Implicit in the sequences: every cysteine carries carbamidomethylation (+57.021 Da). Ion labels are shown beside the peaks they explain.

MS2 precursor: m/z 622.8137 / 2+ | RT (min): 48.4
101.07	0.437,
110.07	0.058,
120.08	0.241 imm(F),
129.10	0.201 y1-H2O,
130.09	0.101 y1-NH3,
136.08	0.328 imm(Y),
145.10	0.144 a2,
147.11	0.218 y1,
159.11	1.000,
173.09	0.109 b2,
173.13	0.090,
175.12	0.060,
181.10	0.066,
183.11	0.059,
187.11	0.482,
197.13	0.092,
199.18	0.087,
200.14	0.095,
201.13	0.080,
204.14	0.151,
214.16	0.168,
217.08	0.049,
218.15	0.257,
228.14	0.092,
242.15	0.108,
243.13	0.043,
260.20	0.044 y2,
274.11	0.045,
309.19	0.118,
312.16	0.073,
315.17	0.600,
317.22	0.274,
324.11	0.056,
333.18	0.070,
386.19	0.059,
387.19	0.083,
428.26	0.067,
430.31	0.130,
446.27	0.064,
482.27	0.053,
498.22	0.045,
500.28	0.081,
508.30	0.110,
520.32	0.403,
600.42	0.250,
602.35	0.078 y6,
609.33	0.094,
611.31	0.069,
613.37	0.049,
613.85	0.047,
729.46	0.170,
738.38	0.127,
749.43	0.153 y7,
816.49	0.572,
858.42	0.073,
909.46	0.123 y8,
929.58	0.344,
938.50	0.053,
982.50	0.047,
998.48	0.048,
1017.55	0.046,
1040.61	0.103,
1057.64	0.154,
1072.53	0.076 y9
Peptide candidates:
- TAYCFGGVEIK: 0.98
Chemical formula: C56H85N13O17S | Calculated monoisotopic mass: 1243.5907 Da | Error: +17.8 ppm | Explained intensity: 18% | Cleavages seen: 6 of 10 | Taxon: Carnobacterium maltaromaticum | Neutral mass: 1243.613 Da | Stretches of unproven order: T1-A2, G6-E9
Likely also present: SVQLSEGLIVAK (2+, m/z 622.37): 187.11 b2, 218.15 y2, 315.17 b3, 317.22 y3, 428.26 b4, 430.31 y4, 600.42 y6, 729.46 y7, 816.49 y8, 929.58 y9, 1057.64 y10

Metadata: Sample conditions: material: bacterial cells; medium: meat simulation medium; time: exponential growth phase. Enzymatic digestion was performed using trypsin. Fragmentation by HCD; spectra measured on Q Exactive HF-X.